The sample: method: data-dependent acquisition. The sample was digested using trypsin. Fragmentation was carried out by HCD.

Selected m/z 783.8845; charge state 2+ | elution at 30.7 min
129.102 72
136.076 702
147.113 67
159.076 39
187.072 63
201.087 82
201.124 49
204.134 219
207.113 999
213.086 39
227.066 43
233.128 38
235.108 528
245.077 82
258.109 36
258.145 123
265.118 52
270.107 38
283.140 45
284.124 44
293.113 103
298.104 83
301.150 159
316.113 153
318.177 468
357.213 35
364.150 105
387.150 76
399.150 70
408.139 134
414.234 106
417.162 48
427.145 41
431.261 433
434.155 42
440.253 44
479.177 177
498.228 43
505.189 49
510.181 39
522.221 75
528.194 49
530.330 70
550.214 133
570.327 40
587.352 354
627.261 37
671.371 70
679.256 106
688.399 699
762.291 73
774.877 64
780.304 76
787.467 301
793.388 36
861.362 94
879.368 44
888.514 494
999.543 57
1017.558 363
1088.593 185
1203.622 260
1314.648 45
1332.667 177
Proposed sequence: AYEDAETVTGVINGK (confidence 0.99)
Modified residues: none
Chemical formula: C67H107N17O26
Explained intensity: 92%
Bond coverage: 13 of 14
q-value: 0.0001
Stretches of unproven order: A1-Y2
Annotation: {"129.10": "y1-18", "136.08": "imm Y", "147.11": "y1", "159.08": "int TG", "187.07": "int DA", "201.09": "int AE", "201.12": "int TV", "204.13": "y2", "207.11": "a2", "227.07": "int ED-18", "235.11": "b2", "245.08": "int ED", "258.15": "int VTG", "265.12": "int YE-28", "293.11": "int YE", "298.10": "int EDA-18", "301.15": "y3-17", "316.11": "int EDA", "318.18": "y3", "357.21": "int VTGV", "364.15": "b3", "408.14": "int YED", "414.23": "y4-17", "417.16": "int DAET", "431.26": "y4", "479.18": "b4", "522.22": "a5", "530.33": "y5", "550.21": "b5", "570.33": "y6-17", "587.35": "y6", "671.37": "y7-17", "679.26": "b6", "688.40": "y7", "762.29": "b7-18", "774.88": "p-18^2", "780.30": "b7", "787.47": "y8", "861.36": "b8-18", "879.37": "b8", "888.51": "y9", "999.54": "y10-18", "1017.56": "y10", "1088.59": "y11", "1203.62": "y12", "1314.65": "y13-18", "1332.67": "y13"}